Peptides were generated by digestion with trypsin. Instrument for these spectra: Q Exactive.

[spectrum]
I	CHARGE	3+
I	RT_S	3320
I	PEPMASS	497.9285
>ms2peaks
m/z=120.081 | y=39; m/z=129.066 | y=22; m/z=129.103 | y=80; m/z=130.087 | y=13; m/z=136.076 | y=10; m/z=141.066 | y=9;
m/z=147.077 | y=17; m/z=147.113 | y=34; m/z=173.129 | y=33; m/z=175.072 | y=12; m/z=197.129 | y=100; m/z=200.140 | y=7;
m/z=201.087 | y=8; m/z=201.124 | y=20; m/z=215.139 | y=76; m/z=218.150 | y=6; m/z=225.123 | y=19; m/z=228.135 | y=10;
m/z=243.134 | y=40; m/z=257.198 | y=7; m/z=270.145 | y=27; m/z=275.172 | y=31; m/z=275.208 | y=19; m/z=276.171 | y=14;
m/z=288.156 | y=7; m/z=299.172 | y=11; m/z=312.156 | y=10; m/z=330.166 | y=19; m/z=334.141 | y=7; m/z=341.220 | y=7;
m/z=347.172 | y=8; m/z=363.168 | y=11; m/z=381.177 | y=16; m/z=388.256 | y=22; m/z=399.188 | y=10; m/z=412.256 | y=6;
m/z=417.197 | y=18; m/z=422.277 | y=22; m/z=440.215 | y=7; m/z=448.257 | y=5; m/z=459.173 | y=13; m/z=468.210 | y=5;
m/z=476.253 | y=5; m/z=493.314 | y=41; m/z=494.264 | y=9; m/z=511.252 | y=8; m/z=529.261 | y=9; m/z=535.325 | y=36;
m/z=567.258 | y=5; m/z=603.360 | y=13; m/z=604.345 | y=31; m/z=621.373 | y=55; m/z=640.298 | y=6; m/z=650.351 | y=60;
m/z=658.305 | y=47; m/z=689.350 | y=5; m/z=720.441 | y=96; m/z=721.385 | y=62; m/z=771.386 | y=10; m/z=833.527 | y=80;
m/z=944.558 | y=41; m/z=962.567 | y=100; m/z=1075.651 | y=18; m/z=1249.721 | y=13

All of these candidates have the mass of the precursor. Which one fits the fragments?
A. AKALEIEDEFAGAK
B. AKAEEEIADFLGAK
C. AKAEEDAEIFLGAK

Option: B; peptide: AKAEEEIADFLGAK.

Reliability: secure, 99%
Fragment matches:
129.103 → y1-18
721.385 → y7
650.351 → y6
658.305 → b6
120.081 → imm(F)
535.325 → y5
147.113 → y1
275.172 → y3
388.256 → y4
201.124 → y2-17
130.087 → y1-17
459.173 → internal AEEE
771.386 → b7
529.261 → b5
511.252 → b5-18
200.140 → b2
334.141 → internal ADF
640.298 → b6-18
218.150 → y2
Apparently also in the isolation window: ELSSLEIVQAFKK (3+, m/z 497.95): b2 243.134, y2 275.208, b3 330.166, b4 417.197, y3 422.277, y4 493.314, y5 621.373, y6 720.441, y7 833.527, y8 962.567, y9 1075.651, y11 1249.721